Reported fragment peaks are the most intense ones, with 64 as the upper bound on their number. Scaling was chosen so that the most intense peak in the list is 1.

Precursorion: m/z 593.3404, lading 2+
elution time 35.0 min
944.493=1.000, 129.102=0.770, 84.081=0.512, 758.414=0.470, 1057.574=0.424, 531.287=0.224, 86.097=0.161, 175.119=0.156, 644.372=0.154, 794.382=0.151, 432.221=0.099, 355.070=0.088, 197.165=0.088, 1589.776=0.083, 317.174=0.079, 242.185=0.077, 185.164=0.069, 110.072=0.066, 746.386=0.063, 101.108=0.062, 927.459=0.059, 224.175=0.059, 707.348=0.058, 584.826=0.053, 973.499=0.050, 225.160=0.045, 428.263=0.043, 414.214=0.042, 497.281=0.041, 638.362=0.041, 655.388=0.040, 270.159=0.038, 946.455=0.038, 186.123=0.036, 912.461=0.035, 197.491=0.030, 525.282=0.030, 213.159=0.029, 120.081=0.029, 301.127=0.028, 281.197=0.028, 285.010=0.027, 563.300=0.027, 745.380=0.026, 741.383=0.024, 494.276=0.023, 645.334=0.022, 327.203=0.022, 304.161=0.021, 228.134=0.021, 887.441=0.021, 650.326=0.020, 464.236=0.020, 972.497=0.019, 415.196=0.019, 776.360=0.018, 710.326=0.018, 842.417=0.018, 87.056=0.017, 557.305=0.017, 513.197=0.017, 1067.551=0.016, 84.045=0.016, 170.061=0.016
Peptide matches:
1. KLWNLVQER (confidence 99%)
Modifications: none | Mass error: -0.3 ppm | Share of listed intensity explained: 67% | Protein: Isocitrate lyase (SMACR_05989, A0A8S8ZY88) | Residues: 4-12 | Observed mass: 1184.666 Da | Residues whose order the peaks leave open: none
Annotated peaks: 84.045 is immonium E-H2O | 84.081 is immonium K-NH3 | 86.097 is immonium L/I | 87.056 is immonium N | 101.108 is a1 | 175.119 is y1 | 185.164 is int LV-CO | 213.159 is int LV | 224.175 is b2-H2O | 225.160 is b2-NH3 | 228.134 is int NL | 242.185 is b2 | 301.127 is int WN | 304.161 is y2 | 327.203 is int NLV | 414.214 is y3-H2O | 415.196 is y3-NH3 | 428.263 is b3 | 432.221 is y3 | 464.236 is y7-NH3++ | 497.281 is b8-H2O++ | 525.282 is b4-NH3 | 531.287 is y4 | 584.826 is parent-NH3++ | 638.362 is b5-NH3 | 644.372 is y5 | 655.388 is b5 | 741.383 is y6-NH3 | 758.414 is y6 | 927.459 is y7-NH3 | 944.493 is y7 | 1057.574 is y8

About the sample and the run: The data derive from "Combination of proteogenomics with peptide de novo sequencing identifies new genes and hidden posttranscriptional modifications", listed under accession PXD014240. The analysed material came from Sordaria macrospora. Conditions of this sample: strain: R19027 (wild type); genotype: wild type; genome: PRJNA391581; material: mycelium; time: 7 days; medium: BMM liquid medium; method: trypsin digestion, pH 8. Enzymatic digestion was performed using trypsin.